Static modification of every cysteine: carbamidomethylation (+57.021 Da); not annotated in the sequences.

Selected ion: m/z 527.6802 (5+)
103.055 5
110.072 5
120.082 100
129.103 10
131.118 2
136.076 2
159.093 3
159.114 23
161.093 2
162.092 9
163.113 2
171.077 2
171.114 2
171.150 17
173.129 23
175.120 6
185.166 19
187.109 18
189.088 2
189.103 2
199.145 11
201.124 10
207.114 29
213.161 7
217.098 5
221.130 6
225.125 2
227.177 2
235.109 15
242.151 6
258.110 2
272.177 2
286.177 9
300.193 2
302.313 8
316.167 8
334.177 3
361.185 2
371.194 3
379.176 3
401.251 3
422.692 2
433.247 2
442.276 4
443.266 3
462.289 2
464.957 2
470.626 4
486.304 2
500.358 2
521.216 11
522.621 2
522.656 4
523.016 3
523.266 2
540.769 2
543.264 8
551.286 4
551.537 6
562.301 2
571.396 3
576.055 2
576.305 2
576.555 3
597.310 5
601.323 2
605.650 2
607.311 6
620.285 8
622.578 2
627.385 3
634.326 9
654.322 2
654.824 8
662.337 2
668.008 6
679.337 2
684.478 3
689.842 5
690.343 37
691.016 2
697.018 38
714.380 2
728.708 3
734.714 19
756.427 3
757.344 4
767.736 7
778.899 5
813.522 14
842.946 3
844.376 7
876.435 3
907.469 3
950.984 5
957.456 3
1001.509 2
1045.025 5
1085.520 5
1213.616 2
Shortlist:
- FSVVISTSEKETIKGALSHVCGER [near certain]
Modifications: only the fixed ones
Chemical formula: C113H188N32O38S
Precursor mass error: +6.2 ppm
Explained intensity: 70%
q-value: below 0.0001
Source protein: Inositol polyphosphate 1-phosphatase (INPP1, P21327)
Position in protein: 261-284
Species: Bos taurus
Precursor neutral mass: 2633.365 Da
Order not fixed by the main ion series: F1-S2, T12-I13, G15-A16, G22-E23
Peak assignments: y1+ +R at 175.120, y3+ +GE at 361.185, y4+ +C at 521.216, y5+ +V at 620.285, y6+ +H at 757.344, y6++ at 379.176, y7+ +S at 844.376, y7++ at 422.692, y8+ +L at 957.456, y10+ +GA at 1085.520, y10++ at 543.264, y11+ +K at 1213.616, y11++ at 607.311, y13++ +TI at 714.380, y14++ +E at 778.899, y15++ +K at 842.946, y15+++ at 562.301, y16++ +E at 907.469, y17++ +S at 950.984, y17+++ at 634.326, y18++ +T at 1001.509, y18+++ at 668.008, y19++ +S at 1045.025, y19+++ at 697.018, y20+++ +I at 734.714, y21+++ +V at 767.736, b2+ +FS at 235.109, b3+ +V at 334.177, b4+ +V at 433.247, b2-H2O+ at 217.098, b3-H2O+ at 316.167, a2+ at 207.114, SV-CO internal at 159.114, ST-CO internal at 161.093, ST-H2O internal at 171.077, VV-CO internal at 171.150, IS-CO internal at 173.129, VI-CO internal at 185.166, SV internal at 187.109, ST internal at 189.088, VV internal at 199.145, IS internal at 201.124, VI internal at 213.161, GAL internal at 242.151, SVV internal at 286.177, VIS internal at 300.193, Imm-H at 110.072, Imm-F at 120.082

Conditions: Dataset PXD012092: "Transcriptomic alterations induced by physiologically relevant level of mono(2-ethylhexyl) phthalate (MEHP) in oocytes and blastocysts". The origin of the sample is Bos taurus. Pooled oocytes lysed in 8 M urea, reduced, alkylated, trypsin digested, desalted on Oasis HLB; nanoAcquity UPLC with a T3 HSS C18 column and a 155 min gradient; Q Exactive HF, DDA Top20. Recorded for this sample: material: in vitro matured oocytes (pool of 200). For digestion, trypsin was used.